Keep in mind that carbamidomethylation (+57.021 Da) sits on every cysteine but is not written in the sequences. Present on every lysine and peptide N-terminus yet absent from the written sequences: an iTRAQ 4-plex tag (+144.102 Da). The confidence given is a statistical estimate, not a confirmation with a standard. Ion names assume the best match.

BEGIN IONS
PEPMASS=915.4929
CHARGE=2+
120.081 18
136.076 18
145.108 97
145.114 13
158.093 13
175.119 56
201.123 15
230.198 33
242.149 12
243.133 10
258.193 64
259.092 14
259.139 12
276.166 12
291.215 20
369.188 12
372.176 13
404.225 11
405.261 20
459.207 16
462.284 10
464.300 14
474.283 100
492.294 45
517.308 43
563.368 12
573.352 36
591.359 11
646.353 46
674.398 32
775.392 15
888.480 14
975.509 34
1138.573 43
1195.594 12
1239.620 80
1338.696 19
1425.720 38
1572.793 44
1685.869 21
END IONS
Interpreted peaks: 175.119 (y1), 276.166 (y2), 404.225 (y3), 517.308 (y4), 646.353 (y5), 775.392 (y6), 888.480 (y7), 975.509 (y8), 1138.573 (y9), 1239.620 (y10), 1338.696 (y11), 1425.720 (y12), 1572.793 (y13), 258.193 (b1), 405.261 (b2), 492.294 (b3), 591.359 (b4), 158.093 (y1-NH3), 259.139 (y2-NH3), 474.283 (b3-H2O), 573.352 (b4-H2O), 674.398 (b5-H2O), 230.198 (a1), 464.300 (a3), 563.368 (a4), 201.123 (internal VT), 242.149 (internal LQ), 243.133 (internal LE), 259.092 (internal EE), 372.176 (internal LEE), 459.207 (internal SLEE), 120.081 (imm. F), 136.076 (imm. Y), 145.108 (tag ion)
Proposed peptides:
1) IFSVTYSLEELQTR: high
Modified residues: only the fixed ones; Chemical formula: C80[13C]3H132N19[15N]O26; Share of listed intensity explained: 92%; Bonds covered: 13 of 13; Neutral mass: 1828.971 Da; Order taken from the database: none

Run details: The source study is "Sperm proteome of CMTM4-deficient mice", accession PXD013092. Species: Mus musculus. Experimental condition: material: sperm; itraq mix: Cmtm4 knockout and wild type. Protein digestion was performed with trypsin. Instrument | Q Exactive.